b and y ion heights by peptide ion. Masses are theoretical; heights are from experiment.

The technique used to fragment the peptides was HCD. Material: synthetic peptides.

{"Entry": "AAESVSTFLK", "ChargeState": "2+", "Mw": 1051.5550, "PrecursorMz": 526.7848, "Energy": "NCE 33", "mzs": [981.525, 910.488, 781.445, 694.413, 595.345, 508.313, 407.265, 359.156, 347.710, 272.124, 260.197, 147.113, 143.081], "intensities": [80, 590, 920, 370, 1000, 270, 310, 60, 30, 140, 270, 230, 890], "assignment": ["y9", "y8", "y7", "y6", "y5", "y4", "y3", "b4", "y6^2", "b3", "y2", "y1", "b2"]}

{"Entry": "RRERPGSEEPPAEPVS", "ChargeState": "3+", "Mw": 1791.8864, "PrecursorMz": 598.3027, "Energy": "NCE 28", "mzs": [844.429, 746.369, 696.356, 681.847, 597.802, 549.276, 484.755, 431.214, 302.171, 205.118, 106.050], "intensities": [30, 1000, 10, 160, 110, 60, 10, 20, 200, 10, 10], "assignment": ["b15^2", "b13^2", "y7", "b12^2", "b10^2", "b9^2", "b8^2", "y4", "y3", "y2", "y1"]}

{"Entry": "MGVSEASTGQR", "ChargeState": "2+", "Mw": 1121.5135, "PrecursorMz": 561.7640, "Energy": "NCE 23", "mzs": [991.480, 948.409, 934.459, 835.390, 763.329, 748.358, 662.281, 619.316, 575.249, 548.279, 504.212, 496.244, 467.733, 461.247, 418.199, 375.170, 360.199, 303.178, 288.138, 189.069, 175.119], "intensities": [190, 20, 70, 1000, 20, 310, 30, 500, 100, 420, 130, 50, 170, 130, 40, 130, 110, 20, 390, 300, 40], "assignment": ["y10", "b10", "y9", "y8", "b8", "y7", "b7", "y6", "b6", "y5", "b5", "y10^2", "y9^2", "y4", "y8^2", "b4", "y3", "y2", "b3", "b2", "y1"]}

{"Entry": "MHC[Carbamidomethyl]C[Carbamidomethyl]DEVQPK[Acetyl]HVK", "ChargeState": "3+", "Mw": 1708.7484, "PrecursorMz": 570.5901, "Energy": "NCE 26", "mzs": [1060.365, 932.306, 877.525, 833.237, 789.861, 782.329, 778.457, 732.794, 721.332, 704.195, 650.398, 530.686, 503.788, 466.657, 439.266, 429.137, 417.122, 389.732, 383.240, 352.601, 325.703, 269.107, 246.181, 147.113], "intensities": [70, 370, 20, 660, 110, 30, 110, 40, 280, 130, 1000, 30, 20, 100, 40, 20, 200, 50, 60, 30, 230, 140, 20, 30], "assignment": ["b8", "b7", "y7", "b6", "y12^2", "b12^2", "y6", "b11^2", "y11^2", "b5", "y5", "b8^2", "y8^2", "b7^2", "y7^2", "b3", "b6^2", "y6^2", "y3", "b5^2", "y5^2", "b2", "y2", "y1"]}

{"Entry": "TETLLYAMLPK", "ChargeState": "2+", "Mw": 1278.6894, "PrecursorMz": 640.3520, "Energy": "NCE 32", "mzs": [1178.649, 1049.606, 948.559, 923.454, 835.475, 792.414, 722.391, 559.327, 558.313, 488.290, 445.229, 418.241, 357.250, 332.145, 280.167, 244.166, 231.098, 147.113], "intensities": [20, 690, 310, 10, 770, 20, 780, 280, 20, 140, 100, 10, 220, 450, 20, 1000, 870, 80], "assignment": ["y10", "y9", "y8", "b8", "y7", "b7", "y6", "y5", "b5", "y4", "b4", "y7^2", "y3", "b3", "y5^2", "y2", "b2", "y1"]}

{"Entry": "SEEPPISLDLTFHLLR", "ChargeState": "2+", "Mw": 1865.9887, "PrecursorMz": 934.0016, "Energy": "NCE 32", "mzs": [1521.879, 1424.826, 1327.773, 1214.689, 1127.657, 1014.573, 899.546, 786.462, 761.443, 712.917, 685.414, 653.314, 607.848, 540.230, 538.346, 443.177, 401.287, 346.124, 288.203, 217.082, 175.119], "intensities": [70, 200, 60, 280, 100, 140, 100, 60, 1000, 120, 50, 20, 30, 20, 60, 20, 30, 40, 30, 120, 60], "assignment": ["y13", "y12", "y11", "y10", "y9", "y8", "y7", "y6", "y13^2", "y12^2", "y5", "b6", "y10^2", "b5", "y4", "b4", "y3", "b3", "y2", "b2", "y1"]}

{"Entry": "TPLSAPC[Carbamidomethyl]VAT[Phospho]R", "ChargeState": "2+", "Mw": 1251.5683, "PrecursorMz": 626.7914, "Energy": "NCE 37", "mzs": [941.391, 783.322, 470.261, 399.224, 312.192, 199.108, 175.119], "intensities": [270, 370, 140, 370, 530, 1000, 580], "assignment": ["y8", "y6", "b5", "b4", "b3", "b2", "y1"]}

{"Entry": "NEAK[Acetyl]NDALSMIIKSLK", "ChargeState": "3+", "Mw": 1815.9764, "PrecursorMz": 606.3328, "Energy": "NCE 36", "mzs": [1332.755, 1218.713, 1103.686, 1032.649, 919.565, 832.532, 787.453, 785.342, 751.934, 714.305, 701.492, 666.881, 588.408, 552.346, 485.235, 475.324, 460.286, 416.770, 357.656, 351.250, 347.229, 315.130, 260.197, 244.093, 243.121, 147.113], "intensities": [270, 170, 220, 290, 1000, 340, 50, 150, 110, 250, 500, 150, 570, 50, 70, 520, 150, 40, 70, 50, 410, 190, 120, 570, 30, 270], "assignment": ["y12", "y11", "y10", "y9", "y8", "y7", "y14^2", "b7", "y13^2", "b6", "y6", "y12^2", "y5", "y10^2", "b4", "y4", "y8^2", "y7^2", "b6^2", "y6^2", "y3", "b3", "y2", "b2", "b4^2", "y1"]}

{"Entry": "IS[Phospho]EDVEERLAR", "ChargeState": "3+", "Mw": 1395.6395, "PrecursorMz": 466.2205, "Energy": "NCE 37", "mzs": [558.786, 494.265, 436.751, 387.217, 359.240, 322.696, 258.174, 246.156, 175.119], "intensities": [260, 480, 1000, 140, 170, 490, 280, 110, 510], "assignment": ["y9^2", "y8^2", "y7^2", "y6^2", "y3", "y5^2", "y4^2", "y2", "y1"]}

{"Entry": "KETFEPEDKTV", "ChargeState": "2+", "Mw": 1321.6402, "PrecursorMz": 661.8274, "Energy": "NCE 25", "mzs": [1194.552, 1104.521, 1065.510, 976.426, 964.462, 861.399, 817.394, 732.356, 688.351, 635.304, 603.288, 597.780, 591.298, 552.764, 506.261, 462.256, 359.193, 347.229, 258.145, 219.134, 118.086], "intensities": [140, 360, 180, 260, 60, 180, 80, 10, 660, 750, 1000, 10, 20, 140, 110, 140, 90, 160, 100, 460, 20], "assignment": ["y10", "b9", "y9", "b8", "y8", "b7", "y7", "b6", "y6", "b5", "b10^2", "y10^2", "y5", "b9^2", "b4", "y4", "b3", "y3", "b2", "y2", "y1"]}